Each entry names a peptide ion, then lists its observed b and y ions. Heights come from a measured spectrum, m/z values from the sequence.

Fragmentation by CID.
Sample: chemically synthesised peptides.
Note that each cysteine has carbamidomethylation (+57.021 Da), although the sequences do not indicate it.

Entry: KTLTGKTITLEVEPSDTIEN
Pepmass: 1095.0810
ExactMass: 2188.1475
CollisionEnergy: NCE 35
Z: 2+
msms:
- [444.28, 2, "b4"]
- [476.24, 3, "y4"]
- [501.30, 2, "b5"]
- [629.40, 8, "b6"]
- [643.39, 16, "b12^2"]
- [707.91, 2, "b13^2"]
- [730.45, 3, "b7"]
- [756.44, 2, "b14^2"]
- [775.35, 66, "y7"]
- [799.95, 2, "b15^2"]
- [843.53, 22, "b8"]
- [844.93, 10, "y15^2"]
- [857.47, 17, "b16^2"]
- [873.44, 1, "y16^2"]
- [904.39, 20, "y8"]
- [907.99, 13, "b17^2"]
- [944.58, 12, "b9"]
- [964.53, 31, "b18^2"]
- [980.51, 2, "y18^2"]
- [1003.46, 9, "y9"]
- [1029.05, 59, "b19^2"]
- [1057.66, 41, "b10"]
- [1132.50, 10, "y10"]
- [1186.70, 28, "b11"]
- [1245.58, 5, "y11"]
- [1285.77, 56, "b12"]
- [1346.63, 7, "y12"]
- [1414.82, 100, "b13"]
- [1459.72, 2, "y13"]
- [1511.87, 2, "b14"]
- [1560.76, 1, "y14"]
- [1598.90, 2, "b15"]
- [1713.93, 7, "b16"]
- [1745.88, 2, "y16"]
- [1814.97, 1, "b17"]
- [1846.93, 1, "y17"]

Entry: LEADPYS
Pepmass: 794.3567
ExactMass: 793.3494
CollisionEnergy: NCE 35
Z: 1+
msms:
- [243.13, 2, "b2"]
- [269.11, 4, "y2"]
- [366.17, 100, "y3"]
- [429.20, 13, "b4"]
- [481.19, 14, "y4"]
- [526.25, 7, "b5"]
- [552.23, 11, "y5"]
- [681.27, 2, "y6"]
- [689.31, 81, "b6"]

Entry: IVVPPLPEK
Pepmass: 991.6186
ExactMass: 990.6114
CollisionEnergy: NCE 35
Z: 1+
msms:
- [373.21, 10, "y3"]
- [486.29, 2, "y4"]
- [506.33, 1, "b5"]
- [583.34, 4, "y5"]
- [619.42, 9, "b6"]
- [680.40, 100, "y6"]
- [779.47, 16, "y7"]
- [845.51, 2, "b8"]

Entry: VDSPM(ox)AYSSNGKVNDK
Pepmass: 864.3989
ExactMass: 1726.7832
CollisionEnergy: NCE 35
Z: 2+
msms:
- [376.18, 7, "y3"]
- [399.19, 1, "b4"]
- [431.22, 1, "y8^2"]
- [475.25, 8, "y4"]
- [546.22, 1, "b5"]
- [591.79, 2, "y11^2"]
- [603.35, 3, "y5"]
- [617.26, 4, "b6"]
- [627.28, 2, "b12^2"]
- [660.37, 9, "y6"]
- [665.31, 2, "y12^2"]
- [676.81, 2, "b13^2"]
- [713.84, 41, "y13^2"]
- [733.83, 2, "b14^2"]
- [757.35, 100, "y14^2"]
- [774.41, 2, "y7"]
- [780.32, 5, "b7"]
- [791.35, 5, "b15^2"]
- [814.86, 16, "y15^2"]
- [948.47, 31, "y9"]
- [1111.54, 12, "y10"]
- [1182.57, 7, "y11"]
- [1253.55, 3, "b12"]
- [1329.61, 2, "y12"]
- [1352.62, 4, "b13"]
- [1426.66, 2, "y13"]
- [1466.66, 2, "b14"]
- [1581.68, 6, "b15"]

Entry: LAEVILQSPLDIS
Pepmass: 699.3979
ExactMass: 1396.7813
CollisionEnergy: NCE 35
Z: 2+
msms:
- [219.13, 1, "y2"]
- [314.17, 5, "b3"]
- [413.24, 16, "b4"]
- [526.32, 77, "b5"]
- [544.30, 17, "y5"]
- [631.33, 86, "y6"]
- [639.41, 31, "b6"]
- [759.39, 17, "y7"]
- [767.47, 100, "b7"]
- [854.50, 18, "b8"]
- [872.47, 72, "y8"]
- [951.55, 2, "b9"]
- [985.56, 10, "y9"]
- [1064.64, 6, "b10"]
- [1084.62, 2, "y10"]
- [1179.66, 78, "b11"]

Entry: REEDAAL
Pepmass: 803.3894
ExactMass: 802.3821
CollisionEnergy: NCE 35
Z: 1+
msms:
- [286.15, 1, "b2"]
- [415.19, 10, "b3"]
- [530.22, 100, "b4"]
- [601.26, 8, "b5"]
- [672.29, 9, "b6"]

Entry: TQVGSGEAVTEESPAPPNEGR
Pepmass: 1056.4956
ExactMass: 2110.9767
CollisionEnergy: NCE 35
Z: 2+
msms:
- [361.18, 1, "y3"]
- [572.28, 4, "y5"]
- [642.30, 1, "y12^2"]
- [659.30, 3, "b7"]
- [669.33, 100, "y6"]
- [730.34, 4, "b8"]
- [740.37, 4, "y7"]
- [829.41, 15, "b9"]
- [837.42, 49, "y8"]
- [892.41, 9, "y18^2"]
- [924.45, 39, "y9"]
- [930.45, 4, "b10"]
- [941.94, 23, "y19^2"]
- [1182.54, 14, "y11"]
- [1188.54, 17, "b12"]
- [1275.57, 19, "b13"]
- [1283.59, 48, "y12"]
- [1372.62, 1, "b14"]
- [1382.65, 12, "y13"]
- [1443.66, 54, "b15"]
- [1453.69, 12, "y14"]
- [1540.71, 2, "b16"]
- [1582.73, 2, "y15"]
- [1639.76, 5, "y16"]
- [1726.79, 2, "y17"]
- [1751.81, 2, "b18"]
- [1783.81, 5, "y18"]
- [1880.85, 3, "b19"]
- [1882.88, 2, "y19"]
- [1937.87, 2, "b20"]

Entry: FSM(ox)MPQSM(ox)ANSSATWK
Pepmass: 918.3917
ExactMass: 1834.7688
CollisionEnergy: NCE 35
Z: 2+
msms:
- [333.19, 6, "y2"]
- [382.14, 16, "b3"]
- [434.24, 12, "y3"]
- [505.28, 6, "y4"]
- [506.23, 2, "y9^2"]
- [513.18, 13, "b4"]
- [592.31, 9, "y5"]
- [610.24, 2, "b5"]
- [662.30, 26, "y12^2"]
- [679.34, 11, "y6"]
- [727.82, 15, "y13^2"]
- [738.29, 7, "b6"]
- [793.38, 14, "y7"]
- [801.34, 14, "y14^2"]
- [825.33, 4, "b7"]
- [844.86, 4, "y15^2"]
- [864.42, 23, "y8"]
- [972.36, 6, "b8"]
- [1011.46, 8, "y9"]
- [1043.40, 5, "b9"]
- [1098.49, 17, "y10"]
- [1157.44, 6, "b10"]
- [1226.55, 6, "y11"]
- [1244.47, 4, "b11"]
- [1323.60, 100, "y12"]
- [1331.51, 3, "b12"]
- [1402.54, 5, "b13"]
- [1454.64, 13, "y13"]
- [1503.59, 7, "b14"]
- [1689.67, 4, "b15"]

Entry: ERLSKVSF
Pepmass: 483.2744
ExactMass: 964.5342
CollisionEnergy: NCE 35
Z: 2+
msms:
- [166.09, 33, "y1"]
- [240.64, 3, "y4^2"]
- [243.64, 2, "b4^2"]
- [253.12, 84, "y2"]
- [286.15, 7, "b2"]
- [307.68, 1, "b5^2"]
- [352.19, 11, "y3"]
- [357.22, 24, "b6^2"]
- [399.24, 5, "b3"]
- [400.73, 56, "b7^2"]
- [418.75, 100, "y7^2"]
- [486.27, 2, "b4"]
- [567.31, 3, "y5"]
- [614.36, 49, "b5"]
- [680.40, 6, "y6"]
- [713.43, 90, "b6"]
- [800.46, 10, "b7"]

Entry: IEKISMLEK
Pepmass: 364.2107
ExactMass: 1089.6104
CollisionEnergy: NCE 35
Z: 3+
msms:
- [147.11, 7, "y1"]
- [186.12, 4, "b3^2"]
- [195.12, 4, "y3^2"]
- [242.66, 13, "b4^2"]
- [243.13, 16, "b2"]
- [276.16, 7, "y2"]
- [286.18, 7, "b5^2"]
- [304.16, 7, "y5^2"]
- [351.70, 7, "b6^2"]
- [371.23, 11, "b3"]
- [389.24, 36, "y3"]
- [408.24, 4, "b7^2"]
- [424.75, 60, "y7^2"]
- [472.76, 11, "b8^2"]
- [484.31, 7, "b4"]
- [489.27, 100, "y8^2"]
- [520.28, 13, "y4"]
- [571.34, 7, "b5"]
- [607.31, 16, "y5"]
- [702.39, 4, "b6"]
- [720.40, 16, "y6"]

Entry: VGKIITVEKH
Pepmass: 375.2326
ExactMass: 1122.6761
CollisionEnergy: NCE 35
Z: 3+
msms:
- [143.10, 2, "b3^2"]
- [156.08, 16, "y1"]
- [157.10, 4, "b2"]
- [199.64, 3, "b4^2"]
- [256.64, 11, "y4^2"]
- [284.17, 8, "y2"]
- [285.19, 3, "b3"]
- [306.71, 11, "b6^2"]
- [356.24, 2, "b7^2"]
- [363.71, 11, "y6^2"]
- [398.28, 4, "b4"]
- [413.21, 19, "y3"]
- [420.76, 10, "b8^2"]
- [484.30, 15, "y8^2"]
- [484.81, 4, "b9^2"]
- [511.36, 8, "b5"]
- [512.28, 100, "y4"]
- [612.41, 10, "b6"]
- [613.33, 12, "y5"]
- [711.48, 2, "b7"]
- [726.41, 2, "y6"]
- [839.50, 2, "y7"]
- [840.52, 4, "b8"]

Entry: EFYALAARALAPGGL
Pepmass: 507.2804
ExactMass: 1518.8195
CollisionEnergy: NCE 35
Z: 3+
msms:
- [246.14, 1, "y3"]
- [343.20, 49, "y4"]
- [377.73, 1, "y8^2"]
- [413.25, 3, "y9^2"]
- [414.23, 15, "y5"]
- [440.18, 2, "b3"]
- [448.77, 11, "y10^2"]
- [461.74, 7, "b8^2"]
- [527.32, 1, "y6"]
- [553.80, 25, "b10^2"]
- [589.32, 100, "b11^2"]
- [598.36, 4, "y7"]
- [666.36, 2, "b13^2"]
- [695.34, 10, "b6"]
- [695.90, 4, "y14^2"]
- [993.52, 2, "b9"]
- [1106.60, 1, "b10"]

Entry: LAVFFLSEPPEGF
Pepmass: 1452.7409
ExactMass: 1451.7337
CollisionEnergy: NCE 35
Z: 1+
msms:
- [449.20, 4, "y4"]
- [546.26, 100, "y5"]
- [578.33, 1, "b5"]
- [675.30, 2, "y6"]
- [691.42, 3, "b6"]
- [762.33, 5, "y7"]
- [875.41, 2, "y8"]
- [907.49, 14, "b8"]
- [1004.55, 4, "b9"]
- [1022.48, 2, "y9"]
- [1169.55, 3, "y10"]
- [1230.64, 8, "b11"]
- [1268.62, 1, "y11"]
- [1287.66, 52, "b12"]